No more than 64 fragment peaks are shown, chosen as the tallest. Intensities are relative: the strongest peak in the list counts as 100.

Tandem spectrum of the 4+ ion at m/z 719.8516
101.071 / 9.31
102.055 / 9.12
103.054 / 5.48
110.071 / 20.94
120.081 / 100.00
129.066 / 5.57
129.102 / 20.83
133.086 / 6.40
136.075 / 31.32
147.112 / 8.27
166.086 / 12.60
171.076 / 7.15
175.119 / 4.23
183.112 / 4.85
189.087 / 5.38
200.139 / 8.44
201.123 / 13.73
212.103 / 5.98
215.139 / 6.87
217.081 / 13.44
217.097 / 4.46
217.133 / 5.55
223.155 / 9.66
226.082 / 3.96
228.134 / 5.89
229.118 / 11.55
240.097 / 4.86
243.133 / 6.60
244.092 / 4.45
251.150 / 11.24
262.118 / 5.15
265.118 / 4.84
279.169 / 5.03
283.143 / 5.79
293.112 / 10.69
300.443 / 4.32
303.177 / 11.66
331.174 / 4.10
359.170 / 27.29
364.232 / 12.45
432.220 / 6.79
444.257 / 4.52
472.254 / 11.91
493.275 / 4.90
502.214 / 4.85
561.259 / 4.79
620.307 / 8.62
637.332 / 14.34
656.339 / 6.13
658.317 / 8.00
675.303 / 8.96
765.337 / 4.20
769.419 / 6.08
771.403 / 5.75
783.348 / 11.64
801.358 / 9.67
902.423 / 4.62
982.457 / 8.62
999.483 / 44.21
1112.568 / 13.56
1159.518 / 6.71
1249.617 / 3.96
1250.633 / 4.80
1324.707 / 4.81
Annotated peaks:
- 120.081: imm. F
- 999.483: y8
- 136.075: imm. Y
- 110.071: imm. H
- 1112.568: y9
- 364.232: internal ILH
- 303.177: y2
- 251.150: internal LH
- 293.112: internal YE
- 223.155: internal LH-28
- 101.071: imm. Q
- 102.055: imm. E
- 675.303: y5
- 982.457: y8-17
- 200.139: internal NL-28
- 215.139: internal EI-28
- 432.220: y3
- 243.133: internal EI
- 212.103: internal PN
- 228.134: internal NL
- 262.118: b2
- 493.275: internal EILH
- 265.118: internal YE-28
- 561.259: y4
- 902.423: y7
- 244.092: internal NE
- 175.119: y1
- 226.082: internal NE-18
- 1249.617: y10
Proposed sequence: FNKEQQ[+0.9840]N[+0.9840]AFYEILHLPNLNEEQR
Match probability: 0.20
Runners-up: FNKEQ[+0.9840]QN[+0.9840]AFYEILHLPNLNEEQR, 0.20; FNKEQQ[+0.9840]NAFYEILHLPNLNEEQR at M+1, 0.15; FNKEQ[+0.9840]QNAFYEILHLPNLNEEQR at M+1, 0.15

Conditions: The biological source of the sample is Mus musculus. The sample: strain: Fh1fl/fl cell line; material: cells; genotype: wild type (Fh1 floxed); time: 48 hours culture; extract: RIME immunoprecipitation, on-bead tryptic digest. The proteins had been digested by trypsin. Instrument: Q Exactive HF (fragmentation by HCD).